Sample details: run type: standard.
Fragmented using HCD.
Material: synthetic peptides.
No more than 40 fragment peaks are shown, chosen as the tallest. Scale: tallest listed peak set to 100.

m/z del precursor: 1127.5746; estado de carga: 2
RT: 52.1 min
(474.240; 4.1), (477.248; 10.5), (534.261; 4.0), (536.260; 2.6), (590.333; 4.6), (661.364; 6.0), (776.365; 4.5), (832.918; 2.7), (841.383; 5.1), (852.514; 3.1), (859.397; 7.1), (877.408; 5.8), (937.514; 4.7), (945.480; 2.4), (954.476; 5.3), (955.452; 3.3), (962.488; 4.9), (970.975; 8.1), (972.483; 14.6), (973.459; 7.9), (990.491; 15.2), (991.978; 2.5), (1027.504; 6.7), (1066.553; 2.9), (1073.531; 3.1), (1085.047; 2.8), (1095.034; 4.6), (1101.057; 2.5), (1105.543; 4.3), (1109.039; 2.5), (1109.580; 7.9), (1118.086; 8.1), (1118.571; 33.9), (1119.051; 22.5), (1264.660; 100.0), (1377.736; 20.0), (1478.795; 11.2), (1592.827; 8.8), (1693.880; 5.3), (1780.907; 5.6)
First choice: LSLC[+57.0215]STNTLPTEYLAIC[+57.0215]GLK
Match probability: 99%
PTMs: carbamidomethylation on C4 and carbamidomethylation on C17
Elemental formula: C98H164N24O32S2
Bond coverage: 13 of 19
Precursor neutral mass: 2253.135 Da
Identified fragments:
(474.240; 4.1) (b4), (477.248; 10.5) (y4), (534.261; 4.0) (?), (536.260; 2.6) (?), (590.333; 4.6) (y5), (661.364; 6.0) (y6), (776.365; 4.5) (b7), (832.918; 2.7) (?), (841.383; 5.1) (?), (852.514; 3.1) (?), (859.397; 7.1) (b8-H2O), (877.408; 5.8) (b8), (937.514; 4.7) (y8), (945.480; 2.4) (?), (954.476; 5.3) (?), (955.452; 3.3) (?), (962.488; 4.9) (?), (970.975; 8.1) (y17 2+), (972.483; 14.6) (b9-H2O), (973.459; 7.9) (b9-NH3), (990.491; 15.2) (b9), (991.978; 2.5) (?), (1027.504; 6.7) (y18 2+), (1066.553; 2.9) (y9), (1073.531; 3.1) (?), (1085.047; 2.8) (?), (1095.034; 4.6) (?), (1101.057; 2.5) (?), (1105.543; 4.3) (?), (1109.039; 2.5) (?), (1109.580; 7.9) (?), (1118.086; 8.1) (?), (1118.571; 33.9) (p-H2O 2+), (1119.051; 22.5) (p-NH3 2+), (1264.660; 100.0) (y11), (1377.736; 20.0) (y12), (1478.795; 11.2) (y13), (1592.827; 8.8) (y14), (1693.880; 5.3) (y15), (1780.907; 5.6) (y16)